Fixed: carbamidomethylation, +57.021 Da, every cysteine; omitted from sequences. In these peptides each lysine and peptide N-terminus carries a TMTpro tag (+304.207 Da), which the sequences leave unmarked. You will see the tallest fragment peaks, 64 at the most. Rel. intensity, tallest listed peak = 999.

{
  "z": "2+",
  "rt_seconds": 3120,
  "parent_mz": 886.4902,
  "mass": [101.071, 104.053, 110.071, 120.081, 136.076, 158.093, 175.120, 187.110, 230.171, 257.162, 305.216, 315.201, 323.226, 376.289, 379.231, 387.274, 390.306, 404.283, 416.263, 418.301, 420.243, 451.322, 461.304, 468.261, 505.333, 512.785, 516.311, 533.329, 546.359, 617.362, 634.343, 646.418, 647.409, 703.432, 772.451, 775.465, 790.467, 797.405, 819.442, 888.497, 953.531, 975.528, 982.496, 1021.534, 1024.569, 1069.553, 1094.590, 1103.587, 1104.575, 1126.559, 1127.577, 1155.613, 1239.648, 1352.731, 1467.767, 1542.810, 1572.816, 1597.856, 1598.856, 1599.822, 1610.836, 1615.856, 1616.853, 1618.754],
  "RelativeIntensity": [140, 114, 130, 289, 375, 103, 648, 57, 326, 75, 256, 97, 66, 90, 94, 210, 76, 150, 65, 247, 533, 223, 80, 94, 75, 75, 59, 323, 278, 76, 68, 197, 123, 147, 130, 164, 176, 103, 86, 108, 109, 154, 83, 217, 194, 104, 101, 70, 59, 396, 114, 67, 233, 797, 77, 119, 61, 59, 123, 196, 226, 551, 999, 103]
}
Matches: {"DLIGSYAMTELVR": "99%"}
Formula: C72[13C]7H131N17[15N]2O24S; Explained intensity: 47%; Backbone bonds with an ion: 11 of 12; Neutral mass: 1770.966 Da; Order not shown by the fragments: L11-V12
Peak labels:
1352.73: y12
175.12: y1
420.24: b1
1126.56: y10
136.08: immonium Y
533.33: b2
305.22: tag ion
1239.65: y11
387.27: y3
646.42: b3
1024.57: b7
790.47: b5
703.43: b4
772.45: b5-H2O
104.05: immonium M
953.53: b6
1069.55: y9
158.09: y1-NH3
819.44: y7
982.50: y8
617.36: y5
257.16: y2-NH3
505.33: a2
1155.61: b8
1597.86: b12
516.31: y4

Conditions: Sample source (organism): Mus musculus. Recorded for this sample: material: medial prefrontal cortex. Digestion protease: trypsin. The instrument in this experiment was Orbitrap Fusion Lumos.